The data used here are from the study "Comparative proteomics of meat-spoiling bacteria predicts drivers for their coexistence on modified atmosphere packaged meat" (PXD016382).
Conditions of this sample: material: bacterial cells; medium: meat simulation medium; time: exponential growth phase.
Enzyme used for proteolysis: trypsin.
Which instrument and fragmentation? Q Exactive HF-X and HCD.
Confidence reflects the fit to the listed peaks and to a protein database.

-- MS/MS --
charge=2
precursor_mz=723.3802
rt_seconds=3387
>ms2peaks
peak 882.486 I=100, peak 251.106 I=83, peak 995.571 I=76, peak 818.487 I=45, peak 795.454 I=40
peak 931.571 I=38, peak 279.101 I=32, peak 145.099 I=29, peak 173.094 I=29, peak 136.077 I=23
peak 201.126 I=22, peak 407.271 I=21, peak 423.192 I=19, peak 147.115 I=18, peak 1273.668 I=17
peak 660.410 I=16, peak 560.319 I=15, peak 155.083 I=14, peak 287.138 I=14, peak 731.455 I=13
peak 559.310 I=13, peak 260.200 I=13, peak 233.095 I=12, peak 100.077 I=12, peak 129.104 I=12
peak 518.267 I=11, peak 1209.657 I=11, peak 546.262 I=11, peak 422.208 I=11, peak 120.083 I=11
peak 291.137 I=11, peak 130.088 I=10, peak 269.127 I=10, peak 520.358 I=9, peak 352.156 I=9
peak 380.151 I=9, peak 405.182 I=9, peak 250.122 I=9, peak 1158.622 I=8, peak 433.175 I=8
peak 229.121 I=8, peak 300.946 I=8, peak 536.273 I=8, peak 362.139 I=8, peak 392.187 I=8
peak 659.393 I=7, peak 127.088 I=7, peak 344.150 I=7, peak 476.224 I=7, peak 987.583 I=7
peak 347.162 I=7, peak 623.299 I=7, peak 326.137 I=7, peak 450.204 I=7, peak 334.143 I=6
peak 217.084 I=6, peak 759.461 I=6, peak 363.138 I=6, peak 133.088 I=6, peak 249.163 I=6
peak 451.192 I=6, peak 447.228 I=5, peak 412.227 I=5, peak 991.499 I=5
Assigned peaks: 147.115 is y1+ +K, 260.200 is y2+ +L, 407.271 is y3+ +F, 520.358 is y4+ +I, 795.454 is y7+ +AGM[+15.9949], 882.486 is y8+ +S, 995.571 is y9+ +L, 173.094 is b2+ +AT, 287.138 is b3+ +N, 450.204 is b4+ +Y, 129.104 is y1-H2O+, 130.088 is y1-NH3+, 731.455 is y7-CH4SO+, 818.487 is y8-CH4SO+, 931.571 is y9-CH4SO+, 155.083 is b2-H2O+, 269.127 is b3-H2O+, 433.175 is b4-NH3+, 546.262 is b5-NH3+, 145.099 is a2+, 422.208 is a4+, 201.126 is int(LS), 363.138 is int(SAGM[+15.9949]), 120.083 is immonium F, 136.077 is immonium Y
Best hit: ATNYLSAGM[+15.9949]IFLK as its M+1 isotope
How sure: doubtful
Alternatives: ATN[+0.9840]YLSAGM[+15.9949]IFLK (doubtful)
Precursor neutral mass: 1444.746 Da (M+1 peak)